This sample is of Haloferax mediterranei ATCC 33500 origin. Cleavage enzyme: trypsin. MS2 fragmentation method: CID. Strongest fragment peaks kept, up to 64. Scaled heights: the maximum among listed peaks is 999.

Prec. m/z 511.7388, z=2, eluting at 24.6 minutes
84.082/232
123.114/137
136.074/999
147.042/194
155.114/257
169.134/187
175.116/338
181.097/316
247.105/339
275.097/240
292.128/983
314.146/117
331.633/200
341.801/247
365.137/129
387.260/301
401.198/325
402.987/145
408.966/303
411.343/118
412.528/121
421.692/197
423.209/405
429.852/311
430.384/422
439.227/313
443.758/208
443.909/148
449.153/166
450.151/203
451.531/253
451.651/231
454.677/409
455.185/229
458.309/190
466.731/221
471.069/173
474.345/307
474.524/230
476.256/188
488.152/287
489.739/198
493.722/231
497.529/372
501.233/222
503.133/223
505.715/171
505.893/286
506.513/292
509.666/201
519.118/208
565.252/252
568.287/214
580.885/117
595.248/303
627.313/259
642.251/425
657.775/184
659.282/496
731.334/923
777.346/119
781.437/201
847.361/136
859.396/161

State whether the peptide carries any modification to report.
No, nothing to report.

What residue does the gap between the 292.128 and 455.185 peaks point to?
The gap amounts to 163.057; the matching residue is tyrosine (Y) at residue mass 163.063.

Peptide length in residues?
The peptide is 7 residues long.

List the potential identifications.
1) YQYEYTR (confidence 90%)

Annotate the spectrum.
immonium Y: 136.074
b2: 292.128
y5: 731.334
y1: 175.116
y3: 439.227
b2-NH3: 275.097
b3: 455.185
y6-NH3^2: 421.692
y6: 859.396

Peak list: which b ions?
b2 and b3.

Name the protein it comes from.
Fructose-bisphosphate aldolase (fba, I3R4V5), residues 252 to 258.

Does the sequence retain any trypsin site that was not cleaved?
The peptide contains none.

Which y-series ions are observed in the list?
y1, y3, y5 and y6.